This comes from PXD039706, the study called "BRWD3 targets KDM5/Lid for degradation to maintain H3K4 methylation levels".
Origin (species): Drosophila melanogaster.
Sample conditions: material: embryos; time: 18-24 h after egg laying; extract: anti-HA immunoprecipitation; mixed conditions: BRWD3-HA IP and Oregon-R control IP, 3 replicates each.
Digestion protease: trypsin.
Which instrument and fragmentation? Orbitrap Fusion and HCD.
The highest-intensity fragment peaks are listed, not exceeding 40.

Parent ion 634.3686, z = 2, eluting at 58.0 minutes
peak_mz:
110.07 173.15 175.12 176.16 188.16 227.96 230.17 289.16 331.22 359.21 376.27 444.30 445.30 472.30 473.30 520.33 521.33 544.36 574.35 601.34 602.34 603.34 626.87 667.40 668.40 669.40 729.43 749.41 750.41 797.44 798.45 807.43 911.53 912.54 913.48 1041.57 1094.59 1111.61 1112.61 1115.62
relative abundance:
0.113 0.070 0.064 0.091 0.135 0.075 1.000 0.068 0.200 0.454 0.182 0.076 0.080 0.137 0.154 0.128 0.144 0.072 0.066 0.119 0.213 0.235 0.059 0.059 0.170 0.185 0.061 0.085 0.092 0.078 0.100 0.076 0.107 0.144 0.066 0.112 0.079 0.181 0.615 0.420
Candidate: [TMT6plex]-EIEFGSK[TMT6plex] - 99%
Mods: a TMT 6/10/11-plex tag on the N-terminus and a TMT 6/10/11-plex tag on K7; Elemental formula: C52[13C]8H96N10[15N]2O17; Calculated mass: 1266.7225 Da; Share of listed intensity explained: 36%; Bonds covered: 5 of 6; Order not fixed by the main ion series: G5-S6
Annotation: 230.17 [intact tag], 331.22 [a1], 359.21 [b1], 376.27 [y1], 444.30 [a2], 472.30 [b2], 520.33 [y3], 601.34 [b3], 667.40 [y4]